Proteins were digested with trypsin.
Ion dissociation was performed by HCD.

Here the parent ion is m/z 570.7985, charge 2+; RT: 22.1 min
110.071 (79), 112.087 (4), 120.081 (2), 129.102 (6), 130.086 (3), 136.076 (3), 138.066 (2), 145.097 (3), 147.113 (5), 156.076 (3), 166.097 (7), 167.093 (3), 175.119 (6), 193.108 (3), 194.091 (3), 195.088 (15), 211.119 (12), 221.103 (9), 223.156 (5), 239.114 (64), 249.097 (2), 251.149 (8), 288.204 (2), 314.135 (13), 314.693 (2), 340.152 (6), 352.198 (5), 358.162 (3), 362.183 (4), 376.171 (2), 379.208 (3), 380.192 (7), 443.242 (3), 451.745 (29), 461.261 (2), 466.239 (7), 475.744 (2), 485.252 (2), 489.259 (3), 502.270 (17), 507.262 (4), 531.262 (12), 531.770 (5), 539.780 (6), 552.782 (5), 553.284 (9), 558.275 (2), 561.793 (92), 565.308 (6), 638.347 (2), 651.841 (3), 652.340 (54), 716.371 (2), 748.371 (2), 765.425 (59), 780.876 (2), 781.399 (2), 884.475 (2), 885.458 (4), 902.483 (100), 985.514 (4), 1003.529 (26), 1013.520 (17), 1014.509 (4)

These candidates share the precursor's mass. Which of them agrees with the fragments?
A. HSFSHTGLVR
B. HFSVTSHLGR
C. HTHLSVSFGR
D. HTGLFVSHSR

Choice C (HTHLSVSFGR).

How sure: 99%
Identified fragments: imm H at 110.071 | imm R-NH3 at 112.087 | imm F at 120.081 | y1 at 175.119 | a2 at 211.119 | b2-H2O at 221.103 | int. HL-CO at 223.156 | b2 at 239.114 | int. HL at 251.149 | int. THL at 352.198 | b3-H2O at 358.162 | y3-NH3 at 362.183 | b3 at 376.171 | y3 at 379.208 | y8^2 at 451.745 | a4 at 461.261 | y4 at 466.239 | b4 at 489.259 | y9^2 at 502.270 | b5-H2O at 558.275 | parent-H2O^2 at 561.793 | y5 at 565.308 | y6 at 652.340 | y7 at 765.425 | y8-H2O at 884.475 | y8-NH3 at 885.458 | y8 at 902.483 | y9-H2O at 985.514 | y9 at 1003.529